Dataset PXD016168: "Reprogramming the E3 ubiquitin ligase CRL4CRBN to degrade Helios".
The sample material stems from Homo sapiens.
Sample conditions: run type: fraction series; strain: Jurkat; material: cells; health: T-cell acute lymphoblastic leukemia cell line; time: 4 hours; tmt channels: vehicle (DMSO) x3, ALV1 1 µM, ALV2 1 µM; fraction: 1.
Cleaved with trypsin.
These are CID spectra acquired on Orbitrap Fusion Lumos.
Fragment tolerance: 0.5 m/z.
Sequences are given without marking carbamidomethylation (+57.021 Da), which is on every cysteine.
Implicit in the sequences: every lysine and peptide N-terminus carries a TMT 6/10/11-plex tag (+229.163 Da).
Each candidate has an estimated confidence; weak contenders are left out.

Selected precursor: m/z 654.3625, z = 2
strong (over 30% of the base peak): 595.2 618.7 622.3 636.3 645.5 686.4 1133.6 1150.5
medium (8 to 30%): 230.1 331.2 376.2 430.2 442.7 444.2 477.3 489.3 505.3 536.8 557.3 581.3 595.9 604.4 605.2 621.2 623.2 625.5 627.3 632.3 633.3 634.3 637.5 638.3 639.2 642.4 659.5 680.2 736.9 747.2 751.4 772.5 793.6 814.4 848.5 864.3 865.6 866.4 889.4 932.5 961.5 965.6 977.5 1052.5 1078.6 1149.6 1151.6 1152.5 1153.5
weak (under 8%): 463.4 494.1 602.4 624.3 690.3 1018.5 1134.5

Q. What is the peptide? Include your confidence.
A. TLLEQFGDR
Confidence: 99%

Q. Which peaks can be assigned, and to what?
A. 331.2 is b1 | 376.2 is y6^2 | 444.2 is b2 | 489.3 is y8^2 | 494.1 is y4 | 557.3 is b3 | 605.2 is y5-17 | 622.3 is y5 | 623.2 is y5 isotope | 645.5 is p-18^2 | 686.4 is b4 | 751.4 is y6 | 814.4 is b5 | 864.3 is y7 | 961.5 is b6 | 977.5 is y8 | 1018.5 is b7 | 1133.6 is b8 | 1134.5 is b8 isotope

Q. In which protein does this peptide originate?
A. Ubiquitin carboxyl-terminal hydrolase 25 (USP25, Q9UHP3), residues 824 to 832.

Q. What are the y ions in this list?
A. y4, y5, y6, y7 and y8.

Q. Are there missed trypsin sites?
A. No missed sites.